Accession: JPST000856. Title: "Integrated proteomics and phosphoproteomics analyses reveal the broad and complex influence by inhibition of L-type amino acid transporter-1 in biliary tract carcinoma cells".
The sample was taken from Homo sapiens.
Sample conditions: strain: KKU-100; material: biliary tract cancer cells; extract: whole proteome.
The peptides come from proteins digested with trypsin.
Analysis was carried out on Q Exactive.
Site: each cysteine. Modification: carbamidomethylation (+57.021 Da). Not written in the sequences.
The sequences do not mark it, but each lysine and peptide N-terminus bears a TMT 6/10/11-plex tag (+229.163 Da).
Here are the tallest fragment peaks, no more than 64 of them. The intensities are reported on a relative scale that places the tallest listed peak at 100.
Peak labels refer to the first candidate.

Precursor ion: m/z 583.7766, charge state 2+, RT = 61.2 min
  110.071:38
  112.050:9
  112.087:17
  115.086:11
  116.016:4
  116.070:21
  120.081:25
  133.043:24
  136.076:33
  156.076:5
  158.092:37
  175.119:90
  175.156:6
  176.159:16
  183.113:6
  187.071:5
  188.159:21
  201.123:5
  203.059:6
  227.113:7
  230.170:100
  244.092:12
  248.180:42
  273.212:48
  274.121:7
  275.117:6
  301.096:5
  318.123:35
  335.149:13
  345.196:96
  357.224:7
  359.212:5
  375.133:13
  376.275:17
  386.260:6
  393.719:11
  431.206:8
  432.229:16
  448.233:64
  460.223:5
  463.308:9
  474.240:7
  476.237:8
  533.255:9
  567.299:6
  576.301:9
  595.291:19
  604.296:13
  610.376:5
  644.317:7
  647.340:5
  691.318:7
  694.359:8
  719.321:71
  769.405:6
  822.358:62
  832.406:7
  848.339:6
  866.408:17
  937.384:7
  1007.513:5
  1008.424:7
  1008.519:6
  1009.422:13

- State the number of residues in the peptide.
  Residues: 8.

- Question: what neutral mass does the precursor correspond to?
  M = (m/z − 1.00728) × 2 = 1165.539 Da.

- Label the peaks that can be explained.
  112.087 = Imm-R-NH3 | 133.043 = Imm-C(cam) | 158.092 = y1-NH3 | 175.119 = y1 | 187.071 = internal-AD | 230.170 = intact tag | 244.092 = internal-GAD | 274.121 = internal-LC | 318.123 = y2-NH3 | 335.149 = y2 | 345.196 = b1 | 375.133 = internal-MGAD | 431.206 = y3-NH3 | 448.233 = y3 | 476.237 = b2 | 533.255 = b3 | 576.301 = a4 | 604.296 = b4 | 691.318 = y6 | 719.321 = b5 | 822.358 = y7 | 832.406 = b6

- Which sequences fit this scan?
  N[Deamidated]MGADLCR, probability 99%

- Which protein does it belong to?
  Procollagen-lysine,2-oxoglutarate 5-dioxygenase 1 (PLOD1, Q02809), residues 363 to 370.

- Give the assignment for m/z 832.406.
  m/z 832.406 is b6: the first 6 residues (NMGADL), charge 1+.